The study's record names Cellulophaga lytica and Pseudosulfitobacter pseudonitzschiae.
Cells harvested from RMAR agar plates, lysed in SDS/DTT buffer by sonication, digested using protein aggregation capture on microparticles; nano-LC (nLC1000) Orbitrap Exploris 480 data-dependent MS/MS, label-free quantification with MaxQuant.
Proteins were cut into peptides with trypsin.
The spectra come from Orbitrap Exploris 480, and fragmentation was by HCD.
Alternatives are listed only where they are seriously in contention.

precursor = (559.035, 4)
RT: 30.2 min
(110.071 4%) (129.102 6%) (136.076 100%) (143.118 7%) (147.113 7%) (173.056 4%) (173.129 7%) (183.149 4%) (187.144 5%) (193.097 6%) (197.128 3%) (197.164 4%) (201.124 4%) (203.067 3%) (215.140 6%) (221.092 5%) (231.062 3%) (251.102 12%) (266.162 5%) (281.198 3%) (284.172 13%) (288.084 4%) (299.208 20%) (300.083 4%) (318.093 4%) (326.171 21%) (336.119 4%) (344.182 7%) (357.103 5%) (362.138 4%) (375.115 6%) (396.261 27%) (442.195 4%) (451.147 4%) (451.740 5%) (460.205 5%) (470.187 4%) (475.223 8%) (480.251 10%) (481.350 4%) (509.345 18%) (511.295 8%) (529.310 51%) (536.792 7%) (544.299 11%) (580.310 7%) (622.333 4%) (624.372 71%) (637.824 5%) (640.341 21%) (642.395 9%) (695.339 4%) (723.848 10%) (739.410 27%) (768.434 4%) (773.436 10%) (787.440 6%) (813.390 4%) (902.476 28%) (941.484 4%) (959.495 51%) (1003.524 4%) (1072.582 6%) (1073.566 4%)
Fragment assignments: {"147.113": "y1", "284.172": "y2", "511.295": "y4", "640.341": "y5", "739.410": "y6", "902.476": "y7", "451.740": "y7(2+)", "1072.582": "y9", "536.792": "y9(2+)", "580.310": "y10(2+)", "695.339": "y12(2+)", "723.848": "y13(2+)", "299.208": "b3", "396.261": "b4", "509.345": "b5", "624.372": "b6", "787.440": "b7", "480.251": "b9(2+)", "637.824": "b12(2+)", "129.102": "y1-H2O", "266.162": "y2-H2O", "622.333": "y5-H2O", "281.198": "b3-H2O", "481.350": "a5", "173.056": "int GD", "173.129": "int SL-CO", "193.097": "int YG-CO", "201.124": "int SL", "203.067": "int DS", "221.092": "int YG", "231.062": "int DD", "288.084": "int GDD", "300.083": "int DDS-H2O", "318.093": "int DDS", "326.171": "int PLD", "336.119": "int DYG", "375.115": "int GDDS", "451.147": "int DYGD", "110.071": "imm H", "136.076": "imm Y"}
Interpretation: KGLPLDYGDDSLGYVENIHK
Conf.: 0.99
Runners-up: -
Molecular formula: C100H153N25O33; Theoretical neutral mass: 2232.1063 Da; Cleavages seen: 16 of 19; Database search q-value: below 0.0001; From protein: Citrate synthase (Celly_2176, F0RF22); Observed mass: 2232.111 Da; Residues the ladder does not order: K1-L3, N17-I18
Apparently also in the isolation window: LTEMIPSLGR, 2+, precursor 558.81. Ions: b2 215.140, b3 344.182, b4 475.223, y5 529.310, y6 642.395, y7 773.436, y9 1003.524